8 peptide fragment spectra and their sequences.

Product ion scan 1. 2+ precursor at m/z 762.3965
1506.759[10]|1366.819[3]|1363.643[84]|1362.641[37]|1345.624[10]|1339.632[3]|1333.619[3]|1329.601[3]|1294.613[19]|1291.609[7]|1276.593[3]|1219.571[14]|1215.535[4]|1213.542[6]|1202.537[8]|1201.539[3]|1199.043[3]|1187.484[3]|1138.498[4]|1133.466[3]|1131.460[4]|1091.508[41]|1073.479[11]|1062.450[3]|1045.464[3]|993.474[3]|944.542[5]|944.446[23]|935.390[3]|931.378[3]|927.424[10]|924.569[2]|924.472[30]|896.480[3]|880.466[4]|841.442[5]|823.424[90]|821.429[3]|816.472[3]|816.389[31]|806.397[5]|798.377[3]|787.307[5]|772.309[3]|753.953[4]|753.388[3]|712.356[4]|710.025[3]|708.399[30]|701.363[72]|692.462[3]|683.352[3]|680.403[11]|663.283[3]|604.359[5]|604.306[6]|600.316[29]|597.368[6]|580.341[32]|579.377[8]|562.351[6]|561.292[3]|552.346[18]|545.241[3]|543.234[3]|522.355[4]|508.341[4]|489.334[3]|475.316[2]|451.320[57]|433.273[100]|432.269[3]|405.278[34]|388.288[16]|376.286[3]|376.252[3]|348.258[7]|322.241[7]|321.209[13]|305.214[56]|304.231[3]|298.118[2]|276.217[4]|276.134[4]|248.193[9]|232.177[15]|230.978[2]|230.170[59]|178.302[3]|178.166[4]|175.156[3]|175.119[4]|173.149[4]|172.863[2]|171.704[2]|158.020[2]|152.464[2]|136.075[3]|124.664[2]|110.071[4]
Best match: [+304.2071]-QFQDTC[+45.9877]K[+304.2071] [0.90]
Measured neutral mass: 1522.778 Da
Interpreted peaks:
* 451.320 = y1
* 600.316 = y2
* 701.363 = y3
* 816.389 = y4
* 944.446 = y5
* 1091.508 = y6
* 433.273 = b1
* 580.341 = b2
* 708.399 = b3
* 823.424 = b4
* 924.472 = b5
* 1073.479 = b6
* 683.352 = y3-18
* 798.377 = y4-18
* 927.424 = y5-17
* 806.397 = b4-17
* 405.278 = a1
* 552.346 = a2
* 680.403 = a3
* 896.480 = a5
* 753.388 = precursor-18^2
* 276.134 = int FQ
* 305.214 = tag ion

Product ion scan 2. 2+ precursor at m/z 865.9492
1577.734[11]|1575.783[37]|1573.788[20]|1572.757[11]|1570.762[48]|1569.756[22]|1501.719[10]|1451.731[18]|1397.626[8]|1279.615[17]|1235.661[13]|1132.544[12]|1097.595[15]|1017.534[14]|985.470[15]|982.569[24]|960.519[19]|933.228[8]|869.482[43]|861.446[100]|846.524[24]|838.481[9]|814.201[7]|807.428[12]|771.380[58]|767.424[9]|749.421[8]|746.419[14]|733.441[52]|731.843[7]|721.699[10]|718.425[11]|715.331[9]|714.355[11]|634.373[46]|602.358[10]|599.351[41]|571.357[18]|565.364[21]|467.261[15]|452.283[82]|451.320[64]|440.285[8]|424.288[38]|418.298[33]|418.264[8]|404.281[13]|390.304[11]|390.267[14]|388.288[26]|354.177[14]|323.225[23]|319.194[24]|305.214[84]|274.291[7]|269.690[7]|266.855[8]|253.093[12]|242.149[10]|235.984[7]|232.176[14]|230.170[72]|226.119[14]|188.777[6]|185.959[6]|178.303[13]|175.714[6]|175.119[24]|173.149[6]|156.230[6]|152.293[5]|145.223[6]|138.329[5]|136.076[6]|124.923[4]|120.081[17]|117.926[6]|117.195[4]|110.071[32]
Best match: [+304.2071]-FFFDVGC[+45.9877]NK[+304.2071] [0.90]
Measured neutral mass: 1729.884 Da
Interpreted peaks:
* 451.320 = y1
* 565.364 = y2
* 714.355 = y3
* 771.380 = y4
* 985.470 = y6
* 1132.544 = y7
* 1279.615 = y8
* 452.283 = b1
* 599.351 = b2
* 746.419 = b3
* 861.446 = b4
* 960.519 = b5
* 1017.534 = b6
* 424.288 = a1
* 571.357 = a2
* 718.425 = a3
* 120.081 = Imm-F
* 305.214 = tag ion

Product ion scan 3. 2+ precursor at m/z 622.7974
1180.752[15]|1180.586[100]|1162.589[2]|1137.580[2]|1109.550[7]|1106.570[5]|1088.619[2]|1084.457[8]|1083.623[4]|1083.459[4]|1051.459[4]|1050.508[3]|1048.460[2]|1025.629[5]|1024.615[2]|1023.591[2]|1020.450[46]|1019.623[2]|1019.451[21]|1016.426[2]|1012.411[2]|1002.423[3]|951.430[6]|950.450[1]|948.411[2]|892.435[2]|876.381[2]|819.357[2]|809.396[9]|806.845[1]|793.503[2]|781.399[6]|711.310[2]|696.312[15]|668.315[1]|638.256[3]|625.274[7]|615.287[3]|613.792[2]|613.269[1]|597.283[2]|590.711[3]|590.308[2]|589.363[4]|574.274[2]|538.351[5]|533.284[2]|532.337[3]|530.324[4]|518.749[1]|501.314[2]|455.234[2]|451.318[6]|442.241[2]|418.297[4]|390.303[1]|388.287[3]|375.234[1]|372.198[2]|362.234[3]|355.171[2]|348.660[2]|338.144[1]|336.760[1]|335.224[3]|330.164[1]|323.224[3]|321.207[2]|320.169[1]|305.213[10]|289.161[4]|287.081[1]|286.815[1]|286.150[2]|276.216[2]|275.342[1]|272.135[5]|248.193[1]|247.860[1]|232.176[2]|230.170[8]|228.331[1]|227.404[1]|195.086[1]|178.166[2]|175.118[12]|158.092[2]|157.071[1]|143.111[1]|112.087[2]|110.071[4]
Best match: [+304.2071]-GGGC[+45.9877]ALM[+15.9949]NR [0.90]
Measured neutral mass: 1243.580 Da
Interpreted peaks:
* 175.118 = y1
* 289.161 = y2
* 362.234 = b1
* 625.274 = b4
* 696.312 = b5
* 809.396 = b6
* 158.092 = y1-17
* 272.135 = y2-17
* 372.198 = y3-64
* 819.357 = y8-64
* 892.435 = b7-64
* 597.283 = a4
* 668.315 = a5
* 781.399 = a6
* 613.792 = precursor-18^2
* 112.087 = Imm-R-17
* 305.213 = tag ion

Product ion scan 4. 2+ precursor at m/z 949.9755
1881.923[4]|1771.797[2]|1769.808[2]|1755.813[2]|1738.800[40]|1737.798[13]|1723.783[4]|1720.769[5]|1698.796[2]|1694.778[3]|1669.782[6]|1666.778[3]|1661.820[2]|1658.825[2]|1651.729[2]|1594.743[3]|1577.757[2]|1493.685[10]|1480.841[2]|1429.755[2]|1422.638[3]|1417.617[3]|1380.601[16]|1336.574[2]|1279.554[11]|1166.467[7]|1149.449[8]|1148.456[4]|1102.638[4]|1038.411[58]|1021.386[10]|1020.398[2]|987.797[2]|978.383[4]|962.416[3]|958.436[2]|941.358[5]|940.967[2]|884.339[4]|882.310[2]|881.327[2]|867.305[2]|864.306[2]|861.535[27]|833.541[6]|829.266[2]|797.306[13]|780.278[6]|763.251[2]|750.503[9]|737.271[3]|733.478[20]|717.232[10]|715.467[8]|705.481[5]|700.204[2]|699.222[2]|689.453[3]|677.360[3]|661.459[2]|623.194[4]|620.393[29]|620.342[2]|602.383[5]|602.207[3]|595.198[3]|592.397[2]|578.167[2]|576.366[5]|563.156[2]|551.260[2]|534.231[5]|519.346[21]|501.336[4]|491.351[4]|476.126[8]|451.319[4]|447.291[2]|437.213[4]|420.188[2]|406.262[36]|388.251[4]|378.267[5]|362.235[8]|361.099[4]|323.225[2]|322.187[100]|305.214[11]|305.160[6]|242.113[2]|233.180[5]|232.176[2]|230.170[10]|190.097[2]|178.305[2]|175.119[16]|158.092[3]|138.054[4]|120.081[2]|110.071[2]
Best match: [+304.2071]-TITLQPGSPC[+45.9877]NDFR [0.90]
Measured neutral mass: 1897.936 Da
Interpreted peaks:
* 175.119 = y1
* 322.187 = y2
* 437.213 = y3
* 551.260 = y4
* 797.306 = y6
* 884.339 = y7
* 941.358 = y8
* 1038.411 = y9
* 1166.467 = y10
* 1279.554 = y11
* 1380.601 = y12
* 1493.685 = y13
* 406.262 = b1
* 519.346 = b2
* 620.393 = b3
* 733.478 = b4
* 861.535 = b5
* 1102.638 = b8
* 1577.757 = b12
* 158.092 = y1-17
* 305.160 = y2-17
* 420.188 = y3-17
* 534.231 = y4-17
* 780.278 = y6-17
* 867.305 = y7-17
* 1020.398 = y9-18
* 1021.386 = y9-17
* 1148.456 = y10-18
* 1149.449 = y10-17
* 501.336 = b2-18
* 602.383 = b3-18
* 715.467 = b4-18
* 378.267 = a1
* 491.351 = a2
* 592.397 = a3
* 705.481 = a4
* 833.541 = a5
* 940.967 = precursor-18^2
* 242.113 = int PGS
* 361.099 = int PC[+45.9877]N
* 476.126 = int PC[+45.9877]ND
* 602.207 = int PGSPC[+45.9877]N
* 623.194 = int PC[+45.9877]NDF
* 120.081 = Imm-F
* 305.214 = tag ion

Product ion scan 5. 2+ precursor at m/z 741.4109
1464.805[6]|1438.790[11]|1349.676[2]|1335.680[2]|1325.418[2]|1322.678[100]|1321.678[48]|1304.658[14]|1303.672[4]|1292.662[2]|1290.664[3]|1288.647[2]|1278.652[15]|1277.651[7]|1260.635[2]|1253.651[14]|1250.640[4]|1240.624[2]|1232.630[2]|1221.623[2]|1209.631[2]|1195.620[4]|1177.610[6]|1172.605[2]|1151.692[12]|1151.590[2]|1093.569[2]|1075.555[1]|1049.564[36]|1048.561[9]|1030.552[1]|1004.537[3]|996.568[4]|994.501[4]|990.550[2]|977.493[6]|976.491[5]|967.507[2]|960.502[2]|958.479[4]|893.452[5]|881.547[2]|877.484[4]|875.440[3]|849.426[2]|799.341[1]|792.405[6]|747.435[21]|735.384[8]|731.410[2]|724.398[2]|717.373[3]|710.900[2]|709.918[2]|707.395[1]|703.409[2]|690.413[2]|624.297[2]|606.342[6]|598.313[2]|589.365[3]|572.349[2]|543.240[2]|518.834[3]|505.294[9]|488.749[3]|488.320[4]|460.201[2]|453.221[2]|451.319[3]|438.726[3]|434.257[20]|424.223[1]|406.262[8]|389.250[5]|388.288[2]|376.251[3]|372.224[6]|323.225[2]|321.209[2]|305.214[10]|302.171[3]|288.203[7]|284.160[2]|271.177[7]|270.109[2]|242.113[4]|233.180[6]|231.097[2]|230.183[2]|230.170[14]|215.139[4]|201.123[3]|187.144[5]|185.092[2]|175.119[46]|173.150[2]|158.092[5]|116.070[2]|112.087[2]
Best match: (tmtpro)-EATEGTTVTLR [0.99]
Matched intensity: 34%; Measured neutral mass: 1480.807 Da; Order taken from the database: none
Interpreted peaks:
* 175.119 = y1
* 288.203 = y2
* 389.250 = y3
* 488.320 = y4
* 589.365 = y5
* 690.413 = y6
* 747.435 = y7
* 1048.561 = y10
* 434.257 = b1
* 505.294 = b2
* 606.342 = b3
* 735.384 = b4
* 792.405 = b5
* 893.452 = b6
* 994.501 = b7
* 1093.569 = b8
* 158.092 = y1-17
* 271.177 = y2-17
* 372.224 = y3-17
* 960.502 = y9-17
* 1030.552 = y10-18
* 717.373 = b4-18
* 875.440 = b6-18
* 976.491 = b7-18
* 1075.555 = b8-18
* 406.262 = a1
* 284.160 = int TTV-18
* 302.171 = int TTV
* 112.087 = Imm-R-17
* 305.214 = tag ion
* 977.493 = b7-18 M+1

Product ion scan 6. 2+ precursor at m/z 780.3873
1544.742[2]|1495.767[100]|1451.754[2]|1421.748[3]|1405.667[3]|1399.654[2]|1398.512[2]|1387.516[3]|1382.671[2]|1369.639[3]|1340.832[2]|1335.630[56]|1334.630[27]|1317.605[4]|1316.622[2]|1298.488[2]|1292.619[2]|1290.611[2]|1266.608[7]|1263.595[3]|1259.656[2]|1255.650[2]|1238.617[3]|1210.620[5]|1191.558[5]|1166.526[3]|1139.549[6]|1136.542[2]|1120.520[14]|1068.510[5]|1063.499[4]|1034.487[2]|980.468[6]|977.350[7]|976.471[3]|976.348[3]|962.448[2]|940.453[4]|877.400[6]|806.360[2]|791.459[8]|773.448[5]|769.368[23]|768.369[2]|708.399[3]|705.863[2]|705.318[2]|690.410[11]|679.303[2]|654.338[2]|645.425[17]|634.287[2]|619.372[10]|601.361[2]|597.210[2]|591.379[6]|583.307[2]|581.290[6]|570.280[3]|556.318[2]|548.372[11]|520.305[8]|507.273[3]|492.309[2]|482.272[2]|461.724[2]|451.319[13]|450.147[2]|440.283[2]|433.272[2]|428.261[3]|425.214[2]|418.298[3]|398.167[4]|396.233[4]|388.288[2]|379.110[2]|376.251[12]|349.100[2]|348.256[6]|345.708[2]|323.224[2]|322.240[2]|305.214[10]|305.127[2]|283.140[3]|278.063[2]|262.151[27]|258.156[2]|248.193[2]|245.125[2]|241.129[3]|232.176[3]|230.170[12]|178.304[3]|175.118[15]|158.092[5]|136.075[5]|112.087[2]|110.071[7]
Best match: [+304.2071]-AGSVATC[+45.9877]QAVM[+15.9949]R [0.90]
Measured neutral mass: 1558.760 Da
Interpreted peaks:
* 175.118 = y1
* 376.251 = b1
* 433.272 = b2
* 520.305 = b3
* 619.372 = b4
* 690.410 = b5
* 791.459 = b6
* 940.453 = b7
* 1068.510 = b8
* 1139.549 = b9
* 1238.617 = b10
* 158.092 = y1-17
* 258.156 = y2-64
* 305.127 = y2-17
* 428.261 = y4-64
* 556.318 = y5-64
* 705.318 = y6-64
* 806.360 = y7-64
* 877.400 = y8-64
* 976.471 = y9-64
* 1063.499 = y10-64
* 1120.520 = y11-64
* 601.361 = b4-18
* 773.448 = b6-18
* 348.256 = a1
* 492.309 = a3
* 591.379 = a4
* 1210.620 = a10
* 112.087 = Imm-R-17
* 305.214 = tag ion

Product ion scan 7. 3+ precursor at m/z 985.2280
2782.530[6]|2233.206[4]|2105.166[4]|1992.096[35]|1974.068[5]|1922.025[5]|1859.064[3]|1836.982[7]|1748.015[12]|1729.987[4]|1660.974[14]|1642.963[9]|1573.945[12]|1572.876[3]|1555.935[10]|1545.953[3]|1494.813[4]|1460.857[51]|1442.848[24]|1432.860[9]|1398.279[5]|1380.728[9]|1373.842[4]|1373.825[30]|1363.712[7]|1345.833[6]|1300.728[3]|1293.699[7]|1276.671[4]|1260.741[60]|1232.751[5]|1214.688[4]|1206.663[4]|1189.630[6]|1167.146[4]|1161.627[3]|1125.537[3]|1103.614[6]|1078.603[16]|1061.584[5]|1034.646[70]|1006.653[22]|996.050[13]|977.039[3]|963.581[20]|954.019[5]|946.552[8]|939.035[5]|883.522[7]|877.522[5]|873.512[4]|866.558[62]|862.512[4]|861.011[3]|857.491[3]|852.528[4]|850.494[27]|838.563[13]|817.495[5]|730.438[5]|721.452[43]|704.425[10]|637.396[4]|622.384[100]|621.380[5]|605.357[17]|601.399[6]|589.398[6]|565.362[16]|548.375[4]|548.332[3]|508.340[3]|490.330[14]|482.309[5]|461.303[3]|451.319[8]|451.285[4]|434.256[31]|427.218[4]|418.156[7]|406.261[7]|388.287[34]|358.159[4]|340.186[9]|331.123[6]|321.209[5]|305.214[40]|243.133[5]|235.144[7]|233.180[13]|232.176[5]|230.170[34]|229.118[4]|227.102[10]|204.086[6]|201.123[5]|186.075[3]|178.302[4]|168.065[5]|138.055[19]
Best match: (tmtpro)-EK(tmtpro)PAPELSLSSQDLEVGK(tmtpro)N [0.99]
Matched intensity: 74%; Measured neutral mass: 2952.662 Da; Order taken from the database: P5-E6, K18-N19
Interpreted peaks:
* 565.362 = y2
* 622.384 = y3
* 721.452 = y4
* 850.494 = y5
* 963.581 = y6
* 1078.603 = y7
* 1206.663 = y8
* 1293.699 = y9
* 1380.728 = y10
* 434.256 = b1
* 866.558 = b2
* 482.309 = b3^2
* 1034.646 = b4
* 1260.741 = b6
* 1373.825 = b7
* 1460.857 = b8
* 1573.945 = b9
* 1660.974 = b10
* 1748.015 = b11
* 996.050 = b13^2
* 2233.206 = b15
* 548.332 = y2-17
* 605.357 = y3-17
* 704.425 = y4-17
* 946.552 = y6-17
* 1061.584 = y7-17
* 1189.630 = y8-17
* 1276.671 = y9-17
* 1363.712 = y10-17
* 1442.848 = b8-18
* 1555.935 = b9-18
* 1642.963 = b10-18
* 1729.987 = b11-18
* 1974.068 = b13-17
* 406.261 = a1
* 838.563 = a2
* 1006.653 = a4
* 1232.751 = a6
* 1345.833 = a7
* 1432.860 = a8
* 1545.953 = a9
* 201.123 = int LS
* 227.102 = int PE
* 229.118 = int DL
* 243.133 = int EL
* 331.123 = int SQD
* 340.186 = int PEL
* 358.159 = int DLE
* 418.156 = int SSQD
* 427.218 = int PELS
* 490.330 = int GK(tmtpro)
* 589.398 = int VGK(tmtpro)
* 601.399 = int K(tmtpro)PA
* 305.214 = tag ion

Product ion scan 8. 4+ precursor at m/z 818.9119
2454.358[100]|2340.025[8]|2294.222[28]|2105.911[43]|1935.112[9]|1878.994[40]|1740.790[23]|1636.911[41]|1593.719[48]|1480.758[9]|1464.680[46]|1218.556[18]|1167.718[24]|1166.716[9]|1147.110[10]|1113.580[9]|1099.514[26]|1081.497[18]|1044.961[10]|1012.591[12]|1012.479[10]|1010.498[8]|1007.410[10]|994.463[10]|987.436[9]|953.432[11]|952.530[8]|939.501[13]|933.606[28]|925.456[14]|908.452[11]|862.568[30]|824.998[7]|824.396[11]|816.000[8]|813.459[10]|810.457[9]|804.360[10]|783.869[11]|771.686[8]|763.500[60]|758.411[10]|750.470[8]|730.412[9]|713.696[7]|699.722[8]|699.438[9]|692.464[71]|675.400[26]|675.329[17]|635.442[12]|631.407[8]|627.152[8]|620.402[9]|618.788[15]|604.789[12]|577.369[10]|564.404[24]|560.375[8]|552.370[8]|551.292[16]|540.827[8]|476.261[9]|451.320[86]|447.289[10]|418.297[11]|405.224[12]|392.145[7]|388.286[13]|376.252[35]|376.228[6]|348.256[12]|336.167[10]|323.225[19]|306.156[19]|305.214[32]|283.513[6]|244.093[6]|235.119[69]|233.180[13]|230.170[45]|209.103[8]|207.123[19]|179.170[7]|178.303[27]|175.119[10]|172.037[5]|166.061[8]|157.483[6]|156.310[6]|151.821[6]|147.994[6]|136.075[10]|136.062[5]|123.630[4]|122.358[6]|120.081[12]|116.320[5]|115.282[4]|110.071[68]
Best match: [+304.2071]-AALDC[+45.9877]STSHLDEFYSDPHAVAGALK[+304.2071] [0.90]
Measured neutral mass: 3271.618 Da
Interpreted peaks:
* 451.320 = y1
* 564.404 = y2
* 635.442 = y3
* 692.464 = y4
* 763.500 = y5
* 862.568 = y6
* 933.606 = y7
* 1167.718 = y9
* 376.252 = b1
* 447.289 = b2
* 560.375 = b3
* 675.400 = b4
* 824.396 = b5
* 1012.479 = b7
* 1099.514 = b8
* 618.788 = b9^2
* 675.329 = b10^2
* 1464.680 = b11
* 1593.719 = b12
* 1740.790 = b13
* 2105.911 = b16
* 2340.025 = b18
* 804.360 = b19^3
* 758.411 = y12-17^2
* 994.463 = b7-18
* 1081.497 = b8-18
* 1218.556 = b9-18
* 348.256 = a1
* 207.123 = int PH-28
* 209.103 = int HA
* 235.119 = int PH
* 306.156 = int PHA
* 392.145 = int DEF
* 405.224 = int PHAV
* 476.261 = int PHAVA
* 110.071 = Imm-H
* 120.081 = Imm-F
* 136.075 = Imm-Y
* 305.214 = tag ion

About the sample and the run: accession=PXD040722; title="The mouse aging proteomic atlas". Organism of origin: Mus musculus. For digestion, trypsin was used. The spectra were recorded on Orbitrap Fusion Lumos.